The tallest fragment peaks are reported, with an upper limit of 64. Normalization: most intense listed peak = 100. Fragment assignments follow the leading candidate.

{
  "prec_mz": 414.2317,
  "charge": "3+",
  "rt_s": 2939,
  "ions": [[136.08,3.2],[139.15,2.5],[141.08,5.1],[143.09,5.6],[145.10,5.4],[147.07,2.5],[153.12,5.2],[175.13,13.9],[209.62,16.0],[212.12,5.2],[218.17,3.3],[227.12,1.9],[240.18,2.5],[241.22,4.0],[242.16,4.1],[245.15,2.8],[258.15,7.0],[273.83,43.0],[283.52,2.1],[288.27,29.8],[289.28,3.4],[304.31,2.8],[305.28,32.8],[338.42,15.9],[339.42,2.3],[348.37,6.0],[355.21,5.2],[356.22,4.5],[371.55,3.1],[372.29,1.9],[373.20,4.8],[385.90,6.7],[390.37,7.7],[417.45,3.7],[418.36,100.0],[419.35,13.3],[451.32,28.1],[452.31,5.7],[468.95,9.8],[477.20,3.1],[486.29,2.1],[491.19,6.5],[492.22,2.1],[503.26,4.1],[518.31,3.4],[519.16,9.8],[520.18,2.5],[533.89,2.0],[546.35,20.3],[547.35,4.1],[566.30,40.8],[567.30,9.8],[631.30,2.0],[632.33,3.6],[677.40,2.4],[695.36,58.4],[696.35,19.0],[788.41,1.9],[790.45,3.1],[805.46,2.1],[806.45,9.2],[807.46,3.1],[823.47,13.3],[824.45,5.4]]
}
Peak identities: b1+ = 418.36, y5+ = 695.36, b2++ = 273.83, y4+ = 566.30, y2+ = 288.27, y3+ = 451.32, b2+ = 546.35, y5+ M+1 = 696.35, b3++ = 338.42, y1+ = 175.13, b1+ M+1 = 419.35, y6+ = 823.47, y4+ M+1 = 567.30, y6-NH3+ = 806.45, a1+ = 390.37, y5++ = 348.37, y3+ M+1 = 452.31, y6+ M+1 = 824.45, b2+ M+1 = 547.35, imm Y = 136.08, b4+ = 790.45, y6-NH3+ M+1 = 807.46, y5-H2O+ = 677.40, y6-H2O+ = 805.46
Possible identities:
  (itraq8)-IQEDYLR (almost certain)
Chemical formula: C48[13C]7H89N14[15N]O17 | Calculated mass: 1239.6766 Da | Share of listed intensity explained: 70% | Neutral mass: 1239.673 Da

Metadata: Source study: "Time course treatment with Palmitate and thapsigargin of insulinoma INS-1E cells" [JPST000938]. Source organism: Rattus rattus. Sample conditions: material: INS-1E insulinoma cells; strain: INS-1E. Proteolytic enzyme: trypsin. The spectra come from LTQ Orbitrap Velos, and fragmentation was by CID. The fragment scans are low resolution (about ±0.5 m/z).